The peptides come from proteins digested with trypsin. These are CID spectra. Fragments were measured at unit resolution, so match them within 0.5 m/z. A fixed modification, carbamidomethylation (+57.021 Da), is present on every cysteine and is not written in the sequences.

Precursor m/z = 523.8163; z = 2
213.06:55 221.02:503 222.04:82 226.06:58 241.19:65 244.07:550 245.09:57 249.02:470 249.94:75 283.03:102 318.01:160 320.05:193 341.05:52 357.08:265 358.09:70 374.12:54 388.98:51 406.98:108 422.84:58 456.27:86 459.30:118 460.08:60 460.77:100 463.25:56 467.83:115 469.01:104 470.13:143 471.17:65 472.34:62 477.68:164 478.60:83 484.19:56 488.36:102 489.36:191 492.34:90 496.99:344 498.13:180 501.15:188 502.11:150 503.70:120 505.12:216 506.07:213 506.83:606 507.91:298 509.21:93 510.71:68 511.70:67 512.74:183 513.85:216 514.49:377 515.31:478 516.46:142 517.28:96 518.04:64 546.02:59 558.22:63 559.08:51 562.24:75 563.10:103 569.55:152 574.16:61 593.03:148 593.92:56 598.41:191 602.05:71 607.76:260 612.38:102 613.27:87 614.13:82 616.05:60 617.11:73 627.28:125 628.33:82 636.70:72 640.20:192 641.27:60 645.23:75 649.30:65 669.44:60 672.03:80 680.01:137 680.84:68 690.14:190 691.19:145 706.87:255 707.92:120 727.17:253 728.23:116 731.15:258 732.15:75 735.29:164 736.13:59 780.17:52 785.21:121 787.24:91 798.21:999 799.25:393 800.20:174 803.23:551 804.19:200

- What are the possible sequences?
  1) TFASGILIPK, 98%

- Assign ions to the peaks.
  [(221.02, "a2"), (244.07, "y2"), (249.02, "b2"), (320.05, "b3"), (357.08, "y3"), (358.09, "y3 M+1"), (388.98, "b4-H2O"), (406.98, "b4"), (470.13, "y4"), (514.49, "parent-H2O++"), (640.20, "y6"), (641.27, "y6 M+1"), (690.14, "b7"), (727.17, "y7"), (728.23, "y7 M+1"), (785.21, "b8-H2O"), (798.21, "y8"), (799.25, "y8 M+1"), (803.23, "b8"), (804.19, "b8 M+1")]

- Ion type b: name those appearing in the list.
  b2, b3, b4, b7 and b8.

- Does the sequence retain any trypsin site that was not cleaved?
  There are none.

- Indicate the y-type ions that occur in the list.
  y2, y3, y4, y6, y7 and y8.